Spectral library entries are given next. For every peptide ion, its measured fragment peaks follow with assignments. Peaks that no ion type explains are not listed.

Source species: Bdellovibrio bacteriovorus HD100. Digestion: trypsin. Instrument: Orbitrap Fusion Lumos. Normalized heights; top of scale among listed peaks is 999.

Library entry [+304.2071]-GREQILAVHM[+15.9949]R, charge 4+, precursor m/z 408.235
110.071 546 imm H
198.111 277 y_3-64^2
230.110 111 y_3^2
258.155 293 y_2-64
305.215 137 tag ion
315.680 143 b_3-17^2
388.222 784 b_4^2
392.235 219 p-64^4
392.487 134 p-64^4+i
395.214 654 y_3-64
444.764 432 b_5^2
459.213 173 y_3
494.283 243 y_4-64
501.306 831 b_6^2
536.825 999 b_7^2
565.320 350 y_5-64
586.359 319 b_8^2
629.319 40 y_5
630.355 65 b_3-17
678.404 117 y_6-64
1072.647 75 b_7
Certainty: 95%

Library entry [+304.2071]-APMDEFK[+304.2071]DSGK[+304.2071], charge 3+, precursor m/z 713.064
305.214 292 tag ion
344.128 37 internal PMD
348.256 304 a_1
376.251 999 b_1
451.318 101 y_1
473.170 41 internal PMDE
508.341 132 y_2
571.854 60 y_5^2
577.362 30 y_3-18
595.372 447 y_3
604.344 40 b_3
620.237 25 internal PMDEF
645.388 75 y_6^2
693.373 26 y_4-17
709.911 134 y_7^2
710.403 328 y_4
719.370 269 b_4
771.906 134 b_8^2
772.410 152 b_8^2+i
848.415 104 b_5
881.470 469 y_10^2
881.970 588 y_10^2+i
1052.543 41 internal PMDEFK[+304.2071]
1053.539 46 internal PMDEFK[+304.2071]+i
Certainty: 99%

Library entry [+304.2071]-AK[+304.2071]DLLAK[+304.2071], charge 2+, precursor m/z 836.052
305.215 238 tag ion
376.251 160 b_1
451.318 752 y_1
522.356 377 y_2
635.440 134 y_3
748.521 532 y_4
808.550 258 b_2
827.044 210 p-18^2
863.543 149 y_5
923.579 999 b_3
1036.661 365 b_4
1149.747 610 b_5
1220.782 482 b_6
1295.854 161 y_6
Certainty: 99%